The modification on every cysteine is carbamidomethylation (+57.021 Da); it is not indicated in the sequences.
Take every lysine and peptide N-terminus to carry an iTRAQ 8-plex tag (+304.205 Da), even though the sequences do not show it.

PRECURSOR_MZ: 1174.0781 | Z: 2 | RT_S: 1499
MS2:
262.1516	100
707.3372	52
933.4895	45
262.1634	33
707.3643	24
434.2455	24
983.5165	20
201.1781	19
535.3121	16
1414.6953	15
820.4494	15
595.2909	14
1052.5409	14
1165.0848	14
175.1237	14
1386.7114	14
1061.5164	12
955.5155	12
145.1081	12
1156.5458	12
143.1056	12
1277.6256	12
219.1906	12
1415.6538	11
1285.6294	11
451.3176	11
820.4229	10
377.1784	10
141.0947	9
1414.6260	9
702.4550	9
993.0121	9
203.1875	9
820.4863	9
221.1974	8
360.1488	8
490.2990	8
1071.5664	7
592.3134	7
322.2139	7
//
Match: ETGDIYSTNEPQLAFN(deam)SR
Assignment confidence: 0.99
PTMs: deamidation on N16; Elemental formula: C94[13C]7H155N26[15N]O37; Calculated mass: 2346.1282 Da; Error: +5.7 ppm; Intensity explained: 52%; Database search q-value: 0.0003; Residues the ladder does not order: E1-T2, T8-N9, P11-L13, A14-F15
Annotation:
* 175.1237 = y1
* 262.1516 = y2
* 360.1488 = y3-NH3
* 377.1784 = y3
* 535.3121 = b2
* 592.3134 = b3
* 595.2909 = y5
* 707.3643 = b4
* 820.4229 = b5
* 933.4895 = y8
* 955.5155 = a6
* 983.5165 = b6
* 1052.5409 = b7-H2O
* 1165.0848 = parent-H2O²⁺
* 1277.6256 = y11
* 1285.6294 = b9
* 1414.6953 = b10

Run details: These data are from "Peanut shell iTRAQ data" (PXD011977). The sample comes from Arachis hypogaea. Recorded for this sample: run type: fraction series; material: shell; extract: high-pH reversed-phase peptide fraction; itraq channels: mixed treatment conditions. Digestion: trypsin. Acquisition was done on TripleTOF 5600.